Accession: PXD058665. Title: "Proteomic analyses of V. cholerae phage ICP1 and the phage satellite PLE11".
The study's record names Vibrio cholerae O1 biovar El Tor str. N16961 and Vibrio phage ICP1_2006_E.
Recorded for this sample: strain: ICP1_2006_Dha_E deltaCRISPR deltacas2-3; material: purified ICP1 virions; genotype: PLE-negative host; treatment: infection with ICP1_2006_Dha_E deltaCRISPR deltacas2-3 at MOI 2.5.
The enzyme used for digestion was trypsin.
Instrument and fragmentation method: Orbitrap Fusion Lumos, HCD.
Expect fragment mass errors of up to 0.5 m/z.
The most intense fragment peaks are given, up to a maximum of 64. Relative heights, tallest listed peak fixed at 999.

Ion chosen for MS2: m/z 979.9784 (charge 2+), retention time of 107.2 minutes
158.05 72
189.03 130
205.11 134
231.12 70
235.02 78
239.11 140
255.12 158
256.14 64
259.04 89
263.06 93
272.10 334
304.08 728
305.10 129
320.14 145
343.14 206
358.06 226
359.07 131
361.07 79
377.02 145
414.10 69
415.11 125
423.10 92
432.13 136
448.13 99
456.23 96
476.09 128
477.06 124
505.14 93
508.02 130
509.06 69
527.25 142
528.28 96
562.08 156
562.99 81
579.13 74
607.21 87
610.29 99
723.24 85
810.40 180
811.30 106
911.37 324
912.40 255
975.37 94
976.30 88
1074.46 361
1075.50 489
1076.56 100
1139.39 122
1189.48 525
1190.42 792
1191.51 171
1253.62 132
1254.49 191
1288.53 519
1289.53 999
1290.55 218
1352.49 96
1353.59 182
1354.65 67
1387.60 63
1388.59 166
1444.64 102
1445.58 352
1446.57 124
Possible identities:
- MGDFGVVDYTSLM[Oxidation]ALAPR | 99%
Monoisotopic mass: 1957.9278 Da | Mass error: +7.4 ppm | Share of listed intensity explained: 22% | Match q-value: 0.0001 | Measured neutral mass: 1957.942 Da
Fragment matches: 272.10 y2, 343.14 y3, 456.23 y4, 527.25 y5, 975.37 y9, 1253.62 y11, 1352.49 y12, 189.03 b2, 304.08 b3, 508.02 b5, 607.21 b6, 158.05 y1-NH3, 255.12 y2-NH3, 423.10 a4, 579.13 a6